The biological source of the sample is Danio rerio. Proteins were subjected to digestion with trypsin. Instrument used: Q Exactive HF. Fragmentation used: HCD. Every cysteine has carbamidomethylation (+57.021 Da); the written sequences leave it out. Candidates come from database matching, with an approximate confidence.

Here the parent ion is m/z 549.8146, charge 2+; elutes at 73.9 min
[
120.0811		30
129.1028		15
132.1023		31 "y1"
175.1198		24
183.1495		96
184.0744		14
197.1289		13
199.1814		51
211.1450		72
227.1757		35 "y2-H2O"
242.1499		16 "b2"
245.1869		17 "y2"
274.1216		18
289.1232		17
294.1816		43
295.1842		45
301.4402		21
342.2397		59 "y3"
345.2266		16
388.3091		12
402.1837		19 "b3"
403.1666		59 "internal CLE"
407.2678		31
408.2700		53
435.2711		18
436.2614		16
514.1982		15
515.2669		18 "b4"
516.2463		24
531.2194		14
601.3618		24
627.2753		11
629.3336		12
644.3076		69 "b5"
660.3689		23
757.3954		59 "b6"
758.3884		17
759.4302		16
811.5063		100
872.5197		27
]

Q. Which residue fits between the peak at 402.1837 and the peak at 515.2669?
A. The two peaks differ by 113.0832; this matches leucine or isoleucine (L/I), residue mass 113.0841.

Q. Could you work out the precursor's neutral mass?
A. (m/z − 1.00728) × 2 = 1097.615 Da.

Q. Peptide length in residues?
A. The peptide is 9 residues long.

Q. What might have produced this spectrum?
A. LQCLEIPIL
Estimated probability: 0.95
Other possibilities: none found

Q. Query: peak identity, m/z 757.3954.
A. Assignment for m/z 757.3954: b6, i.e. the first 6 residues (LQCLEI), charge 1+.